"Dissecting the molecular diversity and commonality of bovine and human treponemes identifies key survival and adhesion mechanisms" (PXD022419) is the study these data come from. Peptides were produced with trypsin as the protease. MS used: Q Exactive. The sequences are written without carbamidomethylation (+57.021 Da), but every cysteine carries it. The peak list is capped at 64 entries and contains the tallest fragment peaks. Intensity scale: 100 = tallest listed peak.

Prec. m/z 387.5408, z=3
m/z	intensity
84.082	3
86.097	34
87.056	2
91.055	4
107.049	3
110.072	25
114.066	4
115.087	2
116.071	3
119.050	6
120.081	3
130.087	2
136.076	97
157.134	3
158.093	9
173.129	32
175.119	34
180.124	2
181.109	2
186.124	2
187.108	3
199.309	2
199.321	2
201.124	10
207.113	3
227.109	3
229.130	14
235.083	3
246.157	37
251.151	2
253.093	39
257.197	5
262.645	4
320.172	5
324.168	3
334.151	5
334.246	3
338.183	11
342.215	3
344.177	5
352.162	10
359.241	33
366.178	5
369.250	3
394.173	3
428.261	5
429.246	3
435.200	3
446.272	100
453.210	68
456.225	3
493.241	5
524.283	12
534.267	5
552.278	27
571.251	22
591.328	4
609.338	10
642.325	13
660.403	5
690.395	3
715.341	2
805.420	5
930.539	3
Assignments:
- 175.119: y1 +R
- 246.157: y2 +A
- 359.241: y3 +L
- 180.124: y3 2+
- 446.272: y4 +S
- 609.338: y5 +Y
- 201.124: b2 +SI
- 338.183: b3 +H
- 453.210: b4 +N[Deamidated]
- 227.109: b4 2+
- 552.278: b5 +V
- 715.341: b6 +Y
- 158.093: y1-NH3
- 229.130: y2-NH3
- 342.215: y3-NH3
- 428.261: y4-H2O
- 429.246: y4-NH3
- 591.328: y5-H2O
- 690.395: y6-H2O
- 805.420: y7-H2O
- 320.172: b3-H2O
- 435.200: b4-H2O
- 534.267: b5-H2O
- 173.129: a2
- 524.283: a5
- 251.151: internal IH
- 253.093: internal HN[Deamidated]
- 352.162: internal HN[Deamidated]V
- 366.178: internal IHN[Deamidated]
- 86.097: immonium L/I
- 110.072: immonium H
- 136.076: immonium Y
Ranking:
1) SIHN[Deamidated]VYSLAR (99%)
Modifications: deamidation on N4
Calculated mass: 1159.5986 Da
Bonds covered: 8 of 9
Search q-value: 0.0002
Source protein: Ferritin (ftnA, A0A0B7GY71)